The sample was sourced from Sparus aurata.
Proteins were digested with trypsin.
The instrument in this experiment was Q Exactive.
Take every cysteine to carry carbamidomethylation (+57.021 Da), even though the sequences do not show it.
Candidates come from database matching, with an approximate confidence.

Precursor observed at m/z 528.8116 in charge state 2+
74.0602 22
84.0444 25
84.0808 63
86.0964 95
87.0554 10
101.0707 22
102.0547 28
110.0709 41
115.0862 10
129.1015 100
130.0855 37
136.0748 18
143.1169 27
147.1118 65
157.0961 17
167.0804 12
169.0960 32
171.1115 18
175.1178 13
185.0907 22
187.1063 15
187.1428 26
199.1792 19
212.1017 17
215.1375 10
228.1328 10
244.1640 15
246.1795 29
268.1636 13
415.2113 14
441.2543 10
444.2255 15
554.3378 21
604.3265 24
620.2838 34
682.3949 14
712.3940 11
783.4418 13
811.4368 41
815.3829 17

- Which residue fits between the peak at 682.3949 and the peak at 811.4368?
  For a gap of 129.0419, the match is glutamate (E), with residue mass 129.0426.

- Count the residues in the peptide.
  It contains 9 residues.

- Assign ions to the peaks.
  84.0444 → immonium E-H2O
84.0808 → immonium K-NH3
86.0964 → immonium L/I
87.0554 → immonium N
101.0707 → immonium Q
102.0547 → immonium E
129.1015 → y_1-H2O
130.0855 → y_1-NH3
147.1118 → y_1
246.1795 → y_2
441.2543 → b_4
554.3378 → b_5
682.3949 → b_6
783.4418 → a_7
811.4368 → b_7

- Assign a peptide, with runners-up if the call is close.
  RVNAIQEVK
Assignment confidence: 0.99
Also possible: none

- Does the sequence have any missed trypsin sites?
  1, after R1.

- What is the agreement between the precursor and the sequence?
  Error in ppm: -0.1 (calculated m/z 528.8116).